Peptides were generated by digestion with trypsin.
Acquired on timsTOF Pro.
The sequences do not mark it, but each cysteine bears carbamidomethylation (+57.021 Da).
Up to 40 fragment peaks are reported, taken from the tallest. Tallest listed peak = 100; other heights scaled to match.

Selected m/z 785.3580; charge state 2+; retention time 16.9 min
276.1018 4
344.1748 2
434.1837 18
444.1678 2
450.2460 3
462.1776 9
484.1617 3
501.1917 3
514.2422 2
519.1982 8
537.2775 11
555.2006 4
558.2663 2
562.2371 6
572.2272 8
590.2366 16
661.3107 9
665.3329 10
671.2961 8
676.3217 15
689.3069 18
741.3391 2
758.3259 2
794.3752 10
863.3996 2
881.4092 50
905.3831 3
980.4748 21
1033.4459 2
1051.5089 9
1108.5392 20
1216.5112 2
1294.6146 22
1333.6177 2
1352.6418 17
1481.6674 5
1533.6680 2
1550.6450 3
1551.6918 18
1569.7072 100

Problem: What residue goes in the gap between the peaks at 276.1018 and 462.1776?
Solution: The residue matching the gap of 186.0758 is tryptophan (W), residue mass 186.0793.

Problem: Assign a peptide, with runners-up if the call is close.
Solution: SMGWGAVSEQSFQR
Chance of being right: 99%

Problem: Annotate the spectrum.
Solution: 276.1018 = b3; 434.1837 = a4; 444.1678 = b4-H2O; 450.2460 = y3; 462.1776 = b4; 501.1917 = b5-H2O; 519.1982 = b5; 537.2775 = y4; 572.2272 = b6-H2O; 590.2366 = b6; 661.3107 = a7; 665.3329 = y5; 671.2961 = b7-H2O; 676.3217 = y12^2; 689.3069 = b7; 758.3259 = b8-H2O; 794.3752 = y6; 863.3996 = y7-H2O; 881.4092 = y7; 905.3831 = b9; 980.4748 = y8; 1033.4459 = b10; 1051.5089 = y9; 1108.5392 = y10; 1294.6146 = y11; 1333.6177 = y12-H2O; 1569.7072 = parent

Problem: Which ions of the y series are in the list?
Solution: y3, y4, y5, y6, y7, y8, y9, y10, y11 and y12.